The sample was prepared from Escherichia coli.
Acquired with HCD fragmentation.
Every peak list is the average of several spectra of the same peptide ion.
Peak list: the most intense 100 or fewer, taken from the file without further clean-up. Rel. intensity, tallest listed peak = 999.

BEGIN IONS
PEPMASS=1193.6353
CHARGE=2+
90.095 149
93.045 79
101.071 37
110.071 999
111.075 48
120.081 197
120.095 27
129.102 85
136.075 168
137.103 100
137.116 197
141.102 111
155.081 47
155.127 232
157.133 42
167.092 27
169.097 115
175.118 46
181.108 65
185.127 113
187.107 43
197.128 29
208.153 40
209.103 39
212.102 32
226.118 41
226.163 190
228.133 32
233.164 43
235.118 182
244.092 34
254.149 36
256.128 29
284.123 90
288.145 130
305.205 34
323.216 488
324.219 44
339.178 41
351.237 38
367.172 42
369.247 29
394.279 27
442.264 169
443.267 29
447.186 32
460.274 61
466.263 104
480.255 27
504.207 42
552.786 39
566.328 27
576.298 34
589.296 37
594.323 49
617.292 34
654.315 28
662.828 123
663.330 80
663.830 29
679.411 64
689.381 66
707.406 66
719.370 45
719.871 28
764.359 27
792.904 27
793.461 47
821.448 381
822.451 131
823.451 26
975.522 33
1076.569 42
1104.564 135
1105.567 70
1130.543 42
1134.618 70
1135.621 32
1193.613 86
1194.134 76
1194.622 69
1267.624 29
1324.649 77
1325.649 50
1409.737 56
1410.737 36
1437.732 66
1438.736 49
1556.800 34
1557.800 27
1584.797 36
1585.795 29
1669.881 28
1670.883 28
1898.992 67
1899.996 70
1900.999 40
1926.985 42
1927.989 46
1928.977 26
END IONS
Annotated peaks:
immonium Q	101.071
immonium H	110.071
immonium H iso1	111.075
immonium F	120.081
immonium Y	136.075
y1-H2O	137.116
internal PA-CO	141.102
internal PG	155.081
y1	155.127
a2	157.133
internal PA	169.097
internal AH-CO	181.108
b2	185.127
y2-H2O	208.153
internal AH	209.103
internal NP	212.102
y2	226.163
internal LN	228.133
internal HP	235.118
internal DQ	244.092
internal PGE	284.123
y3-H2O	305.205
y3	323.216
y3 iso1	324.219
b3	351.237
internal GTAH	367.172
y4-H2O	442.264
y4-H2O iso1	443.267
internal PGEY	447.186
y4	460.274
b4	466.263
internal PGEYG	504.207
a5	566.328
b5	594.323
internal PGEYGL	617.292
b12-NH3^2+	654.315
b12^2+	662.828
b12^2+ iso1	663.330
b12^2+ iso2	663.830
a6	679.411
y7	689.381
b6	707.406
b13^2+	719.370
b13^2+ iso1	719.871
b14^2+	792.904
a7	793.461
b7	821.448
b7 iso1	822.451
b7 iso2	823.451
b9	975.522
a10	1076.569
b10	1104.564
b10 iso1	1105.567
b11	1267.624
b12	1324.649
b12 iso1	1325.649
a13	1409.737
a13 iso1	1410.737
b13	1437.732
b13 iso1	1438.736
a14	1556.800
a14 iso1	1557.800
b14	1584.797
b14 iso1	1585.795
a18	1898.992
a18 iso1	1899.996
a18 iso2	1900.999
b18	1926.985
b18 iso1	1927.989
b18 iso2	1928.977
Likeliest peptide: ALR(+10)DQLNPGEYGLFLGTAHPAK(+8)
ID confidence: 99%
Modified residues: a heavy SILAC label on R3 and a heavy SILAC label on K22 | Elemental formula: C95[13C]12H166N24[15N]6O31 | Calculated monoisotopic mass: 2385.2560 Da | Matched intensity: 80% | Bonds covered: 17 of 21